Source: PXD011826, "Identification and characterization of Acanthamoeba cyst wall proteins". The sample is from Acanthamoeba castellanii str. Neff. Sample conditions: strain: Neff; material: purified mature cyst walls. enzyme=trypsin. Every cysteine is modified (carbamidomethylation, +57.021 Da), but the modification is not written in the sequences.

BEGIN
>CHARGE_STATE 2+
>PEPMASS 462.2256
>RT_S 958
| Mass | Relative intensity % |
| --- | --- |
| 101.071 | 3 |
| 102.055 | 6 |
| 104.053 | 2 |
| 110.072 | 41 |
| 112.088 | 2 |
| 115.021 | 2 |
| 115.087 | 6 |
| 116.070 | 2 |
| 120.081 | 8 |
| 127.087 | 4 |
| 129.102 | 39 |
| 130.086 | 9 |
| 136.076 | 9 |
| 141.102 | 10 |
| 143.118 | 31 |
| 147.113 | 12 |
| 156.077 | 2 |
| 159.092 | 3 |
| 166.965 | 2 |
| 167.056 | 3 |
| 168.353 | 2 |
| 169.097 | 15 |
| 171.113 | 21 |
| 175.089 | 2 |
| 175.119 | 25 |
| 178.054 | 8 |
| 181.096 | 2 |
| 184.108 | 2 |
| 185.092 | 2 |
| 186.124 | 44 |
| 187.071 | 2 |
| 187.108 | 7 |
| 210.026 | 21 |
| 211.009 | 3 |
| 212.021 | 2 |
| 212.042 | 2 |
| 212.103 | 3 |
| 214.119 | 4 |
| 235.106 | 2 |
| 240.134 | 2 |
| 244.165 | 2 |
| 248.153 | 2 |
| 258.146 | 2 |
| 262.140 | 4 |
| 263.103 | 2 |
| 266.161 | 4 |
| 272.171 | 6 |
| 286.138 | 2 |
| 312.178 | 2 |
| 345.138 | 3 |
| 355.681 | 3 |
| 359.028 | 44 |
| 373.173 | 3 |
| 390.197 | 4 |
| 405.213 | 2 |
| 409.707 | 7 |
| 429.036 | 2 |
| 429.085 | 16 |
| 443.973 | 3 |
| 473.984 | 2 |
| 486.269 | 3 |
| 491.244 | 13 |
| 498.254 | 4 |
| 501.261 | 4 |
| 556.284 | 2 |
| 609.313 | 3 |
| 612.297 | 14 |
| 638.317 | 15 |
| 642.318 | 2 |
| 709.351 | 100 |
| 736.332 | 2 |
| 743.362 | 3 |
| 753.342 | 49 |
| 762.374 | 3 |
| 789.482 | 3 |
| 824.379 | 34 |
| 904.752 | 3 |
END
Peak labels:
m/z 101.071: immonium Q
m/z 120.081: immonium F
m/z 129.102: y1-H2O
m/z 130.086: y1-NH3
m/z 143.118: a2
m/z 147.113: y1
m/z 171.113: b2
m/z 258.146: a3
m/z 262.140: y2
m/z 286.138: b3
m/z 345.138: internal TQD
m/z 373.173: y3-NH3
m/z 390.197: y3
m/z 491.244: y4
m/z 638.317: y5
m/z 753.342: y6
m/z 824.379: y7
Match: VADFTQDK (firm)
Modified residues: none
Chemical formula: C40H62N10O15
Precursor error: -3.2 ppm
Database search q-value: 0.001
Observed mass: 922.437 Da